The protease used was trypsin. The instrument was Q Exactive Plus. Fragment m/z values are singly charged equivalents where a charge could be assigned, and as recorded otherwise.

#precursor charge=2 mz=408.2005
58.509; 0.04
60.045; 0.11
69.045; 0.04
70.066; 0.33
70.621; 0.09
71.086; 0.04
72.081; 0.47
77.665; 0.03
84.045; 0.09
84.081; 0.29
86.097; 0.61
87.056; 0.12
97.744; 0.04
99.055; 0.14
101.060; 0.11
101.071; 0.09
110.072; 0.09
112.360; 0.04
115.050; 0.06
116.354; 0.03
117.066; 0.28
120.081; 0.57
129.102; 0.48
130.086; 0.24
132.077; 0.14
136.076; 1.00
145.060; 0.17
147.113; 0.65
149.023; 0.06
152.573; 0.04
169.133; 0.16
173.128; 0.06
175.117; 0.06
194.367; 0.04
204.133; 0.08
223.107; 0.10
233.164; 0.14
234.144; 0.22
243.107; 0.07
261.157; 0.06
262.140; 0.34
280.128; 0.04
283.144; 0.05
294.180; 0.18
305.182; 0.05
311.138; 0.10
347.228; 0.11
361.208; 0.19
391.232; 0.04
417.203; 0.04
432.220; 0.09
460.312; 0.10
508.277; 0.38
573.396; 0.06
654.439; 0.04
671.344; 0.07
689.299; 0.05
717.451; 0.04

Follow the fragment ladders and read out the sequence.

Precursor m/z 408.2005, charge 2+, neutral mass 814.386 Da.

For the y series, read from the C-terminus and start from water plus a proton (19.018):
y1 147.113: +128.095 = K
y2 262.140: +115.027 = D
y3 361.208: +99.068 = V
y4 508.277: +147.069 = F
y5 671.344: +163.067 = Y
How far from the last y ion to MH+? 144.05 = a mass that would fit G + S

What the steps support is (144.05 Da)YFVDK; they leave the rest open.

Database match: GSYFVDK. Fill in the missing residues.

Gap 144.05 -> GS (144.053)
Whole peptide: calculated 814.386 Da, measured 814.386.

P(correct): 98%
Fragment assignments:
60.045  imm. S
72.081  imm. V
84.081  imm. K-NH3
117.066  a2
120.081  imm. F
129.102  y1-H2O
130.086  y1-NH3
136.076  imm. Y
145.060  b2
147.113  y1
262.140  y2
280.128  a3
283.144  internal YF-CO
311.138  internal YF
361.208  y3
508.277  y4
671.344  y5